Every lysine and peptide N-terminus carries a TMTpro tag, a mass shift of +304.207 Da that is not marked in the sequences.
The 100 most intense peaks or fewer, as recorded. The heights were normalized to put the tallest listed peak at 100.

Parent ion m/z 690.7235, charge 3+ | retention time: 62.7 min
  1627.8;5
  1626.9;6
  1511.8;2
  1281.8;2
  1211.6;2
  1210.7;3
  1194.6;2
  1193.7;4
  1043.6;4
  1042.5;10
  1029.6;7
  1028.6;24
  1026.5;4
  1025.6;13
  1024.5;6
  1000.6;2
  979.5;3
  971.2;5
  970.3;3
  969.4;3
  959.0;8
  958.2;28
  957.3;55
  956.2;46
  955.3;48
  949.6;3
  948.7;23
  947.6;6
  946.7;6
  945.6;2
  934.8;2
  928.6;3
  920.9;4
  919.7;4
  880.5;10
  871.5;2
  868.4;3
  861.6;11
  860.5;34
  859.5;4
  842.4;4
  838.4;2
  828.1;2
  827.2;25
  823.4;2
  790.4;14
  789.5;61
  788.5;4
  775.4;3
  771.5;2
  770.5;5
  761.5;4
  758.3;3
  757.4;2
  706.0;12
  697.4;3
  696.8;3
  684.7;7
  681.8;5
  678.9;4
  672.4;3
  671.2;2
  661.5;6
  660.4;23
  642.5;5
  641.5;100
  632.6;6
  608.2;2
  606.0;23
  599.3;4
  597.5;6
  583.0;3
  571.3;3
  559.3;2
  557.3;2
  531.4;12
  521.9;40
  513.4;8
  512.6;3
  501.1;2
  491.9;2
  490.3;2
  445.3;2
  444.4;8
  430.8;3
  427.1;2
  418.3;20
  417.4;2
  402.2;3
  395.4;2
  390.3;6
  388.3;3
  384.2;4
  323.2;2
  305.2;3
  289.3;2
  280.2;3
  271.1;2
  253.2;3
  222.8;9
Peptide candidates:
1. IIEEAPAPGLSEDLRR, probability 99%
Modified residues: only the fixed ones
Elemental formula: C84[13C]7H153N23[15N]2O29
Calculated monoisotopic mass: 2069.1442 Da
Error: +2.2 ppm
Bonds covered: 12 of 15
Source protein: GM14617p (Mccc1, Q9V9T5)
Residues: 263-278
Protein's organism: Drosophila melanogaster
Order not fixed by the main ion series: G9-L10, S11-E12, L14-R15
Marked peaks: 222.8 (y3++) | 280.2 (y4++) | 388.3 (y6++) | 390.3 (a1+) | 418.3 (b1+) | 444.4 (y3+) | 445.3 (y3+ iso1) | 521.9 (y9++) | 531.4 (b2+) | 557.3 (y10++) | 606.0 (y11++) | 641.5 (y12++) | 660.4 (b3+) | 661.5 (b3+ iso1) | 706.0 (y13++) | 770.5 (y14++) | 775.4 (y6+) | 789.5 (b4+) | 790.4 (b4+ iso1) | 827.2 (y15++) | 860.5 (b5+) | 861.6 (b5+ iso1) | 945.6 (y8+) | 948.7 (b15++) | 1024.5 (y9-H2O+) | 1025.6 (y9-NH3+) | 1026.5 (y9-NH3+ iso1) | 1028.6 (b7+) | 1029.6 (b7+ iso1) | 1042.5 (y9+) | 1043.6 (y9+ iso1) | 1193.7 (y11-NH3+) | 1194.6 (y11-NH3+ iso1) | 1210.7 (y11+) | 1211.6 (y11+ iso1) | 1281.8 (y12+) | 1511.8 (b12+) | 1626.9 (b13+) | 1627.8 (b13+ iso1)

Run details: Source organism: Drosophila melanogaster. Sample details: material: larval brain; extract: streptavidin pull-down of biotinylated proteins. Proteins were proteolysed with trypsin. Setup: Orbitrap Fusion Lumos, CID. Expect fragment mass errors of up to 0.5 m/z.